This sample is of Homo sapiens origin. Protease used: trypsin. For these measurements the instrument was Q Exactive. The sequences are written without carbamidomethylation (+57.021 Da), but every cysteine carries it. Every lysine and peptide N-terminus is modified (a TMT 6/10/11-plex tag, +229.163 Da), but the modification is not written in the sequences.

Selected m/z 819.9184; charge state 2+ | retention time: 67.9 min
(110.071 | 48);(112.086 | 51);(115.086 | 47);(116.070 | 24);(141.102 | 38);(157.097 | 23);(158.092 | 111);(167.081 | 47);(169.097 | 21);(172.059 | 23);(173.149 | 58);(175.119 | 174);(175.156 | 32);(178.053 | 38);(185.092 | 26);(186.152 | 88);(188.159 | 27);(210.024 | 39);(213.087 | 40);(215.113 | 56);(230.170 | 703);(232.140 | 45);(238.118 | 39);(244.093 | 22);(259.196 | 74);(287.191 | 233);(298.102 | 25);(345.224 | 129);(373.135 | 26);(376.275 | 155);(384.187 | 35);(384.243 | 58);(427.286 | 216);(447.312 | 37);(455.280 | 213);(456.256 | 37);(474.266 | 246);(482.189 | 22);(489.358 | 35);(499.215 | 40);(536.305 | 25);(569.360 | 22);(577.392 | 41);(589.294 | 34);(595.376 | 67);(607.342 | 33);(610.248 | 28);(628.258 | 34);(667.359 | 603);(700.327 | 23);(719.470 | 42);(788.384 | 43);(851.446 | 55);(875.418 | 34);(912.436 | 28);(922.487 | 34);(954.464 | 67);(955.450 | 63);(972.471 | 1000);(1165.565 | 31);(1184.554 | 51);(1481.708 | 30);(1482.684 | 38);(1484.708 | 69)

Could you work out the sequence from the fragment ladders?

Precursor at m/z 819.9184 and 2+, hence neutral mass 1637.822 Da.

y ions in order from the C-terminus, measured from water plus a proton (19.018):
y1 175.119: +156.101 = R
y2 232.140: +57.021 = G
y3 345.224: +113.084 = L/I
y4 474.266: +129.042 = E
y5 589.294: +115.028 = D
y7 788.384: +199.090 = maybe A + Q; order not shown
y8 875.418: +87.034 = S
y9 972.471: +97.053 = P
y11 1184.554: +212.083 = maybe D + P; order not shown
Delta (MH+ - last y): 454.28 = maybe P + Q, after taking off the terminal +229.16; order not shown

Reading the b ions from the N-terminus, with a proton (1.007) as the start:
b1 287.191: +286.184 = G with the terminal +229.16
b2 384.243: +97.052 = P
b3 455.280: +71.037 = A
b5 667.359: +212.079 = maybe D + P; order not shown
b7 851.446: +184.087 = maybe P + S; order not shown
b8 922.487: +71.041 = A
b10 1165.565: +243.078 = maybe D + Q, or E + N; order not shown

Across the two ladders, b 922.487 to the complement of y 589.294: 128.06 = Q

These steps get as far as GPA[gap 212.079]PSAQDELGR, leaving the gaps open. L = Leu or Ile.

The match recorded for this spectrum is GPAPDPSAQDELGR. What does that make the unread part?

The gap of 212.079 is PD, calculated 212.080.
Calculated mass 1637.821 Da; observed 1637.822 Da.

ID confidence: almost certain
Fragment annotation:
| m/z | ion |
|---|---|
| 175.119 | y1 +R |
| 232.140 | y2 +G |
| 345.224 | y3 +L |
| 474.266 | y4 +E |
| 589.294 | y5 +D |
| 788.384 | y7 +AQ |
| 875.418 | y8 +S |
| 972.471 | y9 +P |
| 1184.554 | y11 +PD |
| 287.191 | b1 +G |
| 384.243 | b2 +P |
| 455.280 | b3 +A |
| 667.359 | b5 +PD |
| 851.446 | b7 +PS |
| 922.487 | b8 +A |
| 1165.565 | b10 +QD |
| 158.092 | y1-NH3 |
| 215.113 | y2-NH3 |
| 456.256 | y4-H2O |
| 700.327 | y6-NH3 |
| 954.464 | y9-H2O |
| 955.450 | y9-NH3 |
| 259.196 | a1 |
| 427.286 | a3 |
| 141.102 | int PA-CO |
| 157.097 | int PS-CO |
| 167.081 | int PS-H2O |
| 169.097 | int PA |
| 185.092 | int PS |
| 213.087 | int PD |
| 244.093 | int QD |
| 373.135 | int QDE |
| 384.187 | int PSAQ |
| 499.215 | int PSAQD |
| 628.258 | int PSAQDE |
| 112.086 | immonium R-NH3 |
| 230.170 | whole tag |